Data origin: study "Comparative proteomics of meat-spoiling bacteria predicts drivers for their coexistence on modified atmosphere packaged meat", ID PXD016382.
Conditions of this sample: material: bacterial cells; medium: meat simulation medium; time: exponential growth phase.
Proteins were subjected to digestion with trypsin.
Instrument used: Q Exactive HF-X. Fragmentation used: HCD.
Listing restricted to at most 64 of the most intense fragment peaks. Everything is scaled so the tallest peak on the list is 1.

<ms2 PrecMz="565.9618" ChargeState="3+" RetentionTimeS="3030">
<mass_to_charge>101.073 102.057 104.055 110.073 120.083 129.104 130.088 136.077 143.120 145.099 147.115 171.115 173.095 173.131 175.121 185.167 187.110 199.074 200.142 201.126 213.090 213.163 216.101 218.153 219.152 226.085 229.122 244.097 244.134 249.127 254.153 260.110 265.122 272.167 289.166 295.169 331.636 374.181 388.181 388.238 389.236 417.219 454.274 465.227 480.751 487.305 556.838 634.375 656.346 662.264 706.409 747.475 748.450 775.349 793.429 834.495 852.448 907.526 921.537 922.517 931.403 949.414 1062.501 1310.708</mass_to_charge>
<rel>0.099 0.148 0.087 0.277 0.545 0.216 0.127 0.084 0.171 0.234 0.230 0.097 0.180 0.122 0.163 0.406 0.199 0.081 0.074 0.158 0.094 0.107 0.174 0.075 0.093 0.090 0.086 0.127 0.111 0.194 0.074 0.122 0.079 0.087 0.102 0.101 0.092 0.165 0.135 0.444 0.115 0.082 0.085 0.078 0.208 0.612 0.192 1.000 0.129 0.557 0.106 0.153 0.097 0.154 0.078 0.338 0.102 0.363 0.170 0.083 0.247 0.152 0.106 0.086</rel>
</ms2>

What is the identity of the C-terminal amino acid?
R, arginine.

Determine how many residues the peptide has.
14 residues.

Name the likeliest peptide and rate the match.
M[+15.9949]RDENLSSLFVVNR, firm, 99%

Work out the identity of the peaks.
m/z 102.06: Imm-E
m/z 104.06: Imm-M
m/z 120.08: Imm-F
m/z 173.13: int LS-CO
m/z 175.12: y1+
m/z 201.13: int LS
m/z 216.10: int EN-CO
m/z 226.09: int EN-H2O
m/z 244.10: int EN
m/z 289.17: y2+
m/z 331.64: b5++
m/z 388.18: b6++
m/z 388.24: y3+
m/z 487.31: y4+
m/z 634.38: y5+
m/z 662.26: b5+
m/z 775.35: b6+
m/z 834.50: y7+
m/z 931.40: b8-H2O+
m/z 949.41: b8+
m/z 1062.50: b9+

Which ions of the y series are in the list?
y1, y2, y3, y4, y5 and y7.

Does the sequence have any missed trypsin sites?
1; cleavage was missed after R2.

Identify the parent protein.
Quaternary amine transport ATP-binding protein (RAK27_16970, A0AAW9KDZ1, Carnobacterium maltaromaticum), residues 299 to 312.